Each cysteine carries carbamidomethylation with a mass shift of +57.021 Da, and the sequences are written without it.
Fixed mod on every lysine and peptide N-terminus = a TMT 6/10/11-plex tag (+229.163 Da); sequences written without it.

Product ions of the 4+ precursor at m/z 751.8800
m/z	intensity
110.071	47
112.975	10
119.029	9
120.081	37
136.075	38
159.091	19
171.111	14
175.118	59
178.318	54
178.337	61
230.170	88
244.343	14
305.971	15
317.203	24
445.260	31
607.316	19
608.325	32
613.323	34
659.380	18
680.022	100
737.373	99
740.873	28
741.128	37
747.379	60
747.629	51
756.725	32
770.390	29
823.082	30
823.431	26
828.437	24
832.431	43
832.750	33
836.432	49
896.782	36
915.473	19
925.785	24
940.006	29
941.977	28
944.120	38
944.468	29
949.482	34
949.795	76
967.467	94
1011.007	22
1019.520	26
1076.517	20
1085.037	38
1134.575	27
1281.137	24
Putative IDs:
* SQYEVMAEQNRKDAEAWFTSR 99%
PTMs: only the fixed ones; Formula: C125[13C]8H204N34[15N]2O41S; Calculated mass: 3003.4914 Da; Mass error: -0.2 ppm; Backbone bonds with an ion: 11 of 20; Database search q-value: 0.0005; Neutral mass: 3003.491 Da; Order taken from the database: A7-E8, Q9-D13, A14-A16, F18-S20
Peaks accounted for: 175.118 [y1]; 613.323 [y13+++]; 1085.037 [y16++]; 1134.575 [y17++]; 756.725 [y17+++]; 896.782 [y20+++]; 317.203 [b1]; 445.260 [b2]; 608.325 [b3]; 737.373 [b4]; 836.432 [b5]; 967.467 [b6]; 1019.520 [b13++]; 680.022 [b13+++]; 770.390 [b16+++]; 832.431 [b17+++]; 944.120 [b20+++]; 1076.517 [y16-NH3++]; 949.482 [b6-H2O]; 1011.007 [b13-NH3++]; 747.379 [precursor-H2O++++]; 747.629 [precursor-NH3++++]; 120.081 [immonium F]; 136.075 [immonium Y]; 159.091 [immonium W]; 230.170 [intact tag]

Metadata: Organism of origin: Homo sapiens. Experimental condition: material: cultured cells. For digestion, trypsin was used. Fragmentation by HCD; spectra measured on Orbitrap Fusion Lumos.